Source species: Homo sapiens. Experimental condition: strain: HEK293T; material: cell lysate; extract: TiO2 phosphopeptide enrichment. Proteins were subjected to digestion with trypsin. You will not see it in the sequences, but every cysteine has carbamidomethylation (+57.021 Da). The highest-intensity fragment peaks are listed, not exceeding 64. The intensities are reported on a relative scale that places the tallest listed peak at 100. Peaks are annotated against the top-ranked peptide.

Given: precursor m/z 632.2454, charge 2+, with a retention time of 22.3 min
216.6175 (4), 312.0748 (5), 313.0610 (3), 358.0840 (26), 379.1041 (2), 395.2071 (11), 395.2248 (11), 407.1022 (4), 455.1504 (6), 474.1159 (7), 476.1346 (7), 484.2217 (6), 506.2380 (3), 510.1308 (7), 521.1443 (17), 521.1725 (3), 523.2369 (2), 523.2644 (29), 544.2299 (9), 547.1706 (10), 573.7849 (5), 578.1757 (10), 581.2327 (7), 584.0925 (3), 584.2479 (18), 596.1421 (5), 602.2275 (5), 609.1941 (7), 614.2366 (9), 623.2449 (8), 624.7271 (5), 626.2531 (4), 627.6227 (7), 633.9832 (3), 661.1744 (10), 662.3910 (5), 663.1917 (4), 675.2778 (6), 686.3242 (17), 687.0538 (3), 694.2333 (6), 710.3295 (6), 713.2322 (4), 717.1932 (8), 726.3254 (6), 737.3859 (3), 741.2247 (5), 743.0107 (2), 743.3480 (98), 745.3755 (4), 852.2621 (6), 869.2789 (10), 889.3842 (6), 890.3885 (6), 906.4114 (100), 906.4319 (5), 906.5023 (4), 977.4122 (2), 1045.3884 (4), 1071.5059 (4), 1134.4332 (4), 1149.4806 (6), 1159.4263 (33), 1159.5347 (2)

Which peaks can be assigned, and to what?
395.2071 = y3+ +GYR, 523.2644 = y4+ +Q, 686.3242 = y5+ +Y, 743.3480 = y6+ +G, 906.4114 = y7+ +Y, 358.0840 = b2+ +NY[+79.9663], 521.1443 = b3+ +Y, 578.1757 = b4+ +G, 741.2247 = b5+ +Y, 869.2789 = b6+ +Q, 506.2380 = y4-NH3+, 726.3254 = y6-NH3+, 889.3842 = y7-NH3+, 852.2621 = b6-NH3+, 713.2322 = a5+, 623.2449 = p-H2O++, 379.1041 = internal Y[+79.9663]Y-CO, 407.1022 = internal Y[+79.9663]Y, 890.3885 = y7-NH3+ isotope

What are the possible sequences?
NY[+79.9663]YGYQGYR
Certainty: firm, 99%